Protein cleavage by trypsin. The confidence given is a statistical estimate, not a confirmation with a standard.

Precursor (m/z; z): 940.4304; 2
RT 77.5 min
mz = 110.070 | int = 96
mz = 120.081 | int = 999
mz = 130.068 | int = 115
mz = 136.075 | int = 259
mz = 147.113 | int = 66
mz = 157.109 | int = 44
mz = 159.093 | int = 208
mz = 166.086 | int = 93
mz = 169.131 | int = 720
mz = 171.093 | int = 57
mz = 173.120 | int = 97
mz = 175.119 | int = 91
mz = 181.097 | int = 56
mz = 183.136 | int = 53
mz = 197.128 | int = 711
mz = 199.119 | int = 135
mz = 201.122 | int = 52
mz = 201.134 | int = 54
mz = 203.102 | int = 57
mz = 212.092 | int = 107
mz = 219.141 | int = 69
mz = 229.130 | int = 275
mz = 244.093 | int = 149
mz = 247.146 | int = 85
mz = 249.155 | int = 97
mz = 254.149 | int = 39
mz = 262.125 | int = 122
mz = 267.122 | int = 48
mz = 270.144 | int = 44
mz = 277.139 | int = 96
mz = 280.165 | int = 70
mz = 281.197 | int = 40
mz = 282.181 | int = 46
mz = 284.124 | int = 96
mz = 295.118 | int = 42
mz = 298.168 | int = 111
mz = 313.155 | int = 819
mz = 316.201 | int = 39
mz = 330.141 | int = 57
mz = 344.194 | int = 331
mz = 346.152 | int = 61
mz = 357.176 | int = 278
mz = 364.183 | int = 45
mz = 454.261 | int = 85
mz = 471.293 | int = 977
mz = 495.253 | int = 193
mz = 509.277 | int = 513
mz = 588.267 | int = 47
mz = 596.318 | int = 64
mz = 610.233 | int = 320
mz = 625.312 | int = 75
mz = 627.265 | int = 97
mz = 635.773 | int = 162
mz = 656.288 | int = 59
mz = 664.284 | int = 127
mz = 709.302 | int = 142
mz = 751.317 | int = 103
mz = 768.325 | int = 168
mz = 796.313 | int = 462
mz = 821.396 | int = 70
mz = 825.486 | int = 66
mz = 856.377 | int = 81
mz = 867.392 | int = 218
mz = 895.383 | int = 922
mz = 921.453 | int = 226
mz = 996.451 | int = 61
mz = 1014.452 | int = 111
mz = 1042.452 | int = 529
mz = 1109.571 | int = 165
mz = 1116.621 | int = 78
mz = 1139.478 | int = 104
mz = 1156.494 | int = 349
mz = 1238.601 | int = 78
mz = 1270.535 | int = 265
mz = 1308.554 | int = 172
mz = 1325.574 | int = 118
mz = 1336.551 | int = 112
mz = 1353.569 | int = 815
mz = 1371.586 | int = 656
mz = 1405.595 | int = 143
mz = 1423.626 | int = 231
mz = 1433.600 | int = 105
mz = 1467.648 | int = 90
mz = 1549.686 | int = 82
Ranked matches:
1. WGNHDWVFNNTPVFF | 99%
Modified residues: none | Monoisotopic mass: 1878.8478 Da | Mass error: -0.8 ppm | Share of listed intensity explained: 55% | Backbone bonds with an ion: 9 of 14 | Peptide ends: one end was not made by the enzyme
Peaks accounted for: y1 (166.086) | y2 (313.155) | y4 (509.277) | b5 (610.233) | b6 (796.313) | b7 (895.383) | b8 (1042.452) | b9 (1156.494) | b10 (1270.535) | b10^2 (635.773) | b11 (1371.586) | b9-NH3 (1139.478) | b10-NH3^2 (627.265) | b11-H2O (1353.569) | b13-H2O (1549.686) | a6 (768.325) | a7 (867.392) | a8 (1014.452) | int(PV) (197.128) | int(VF) (247.146) | int(NNT) (330.141) | int(PVF) (344.194) | immonium H (110.070) | immonium F (120.081) | immonium W (159.093)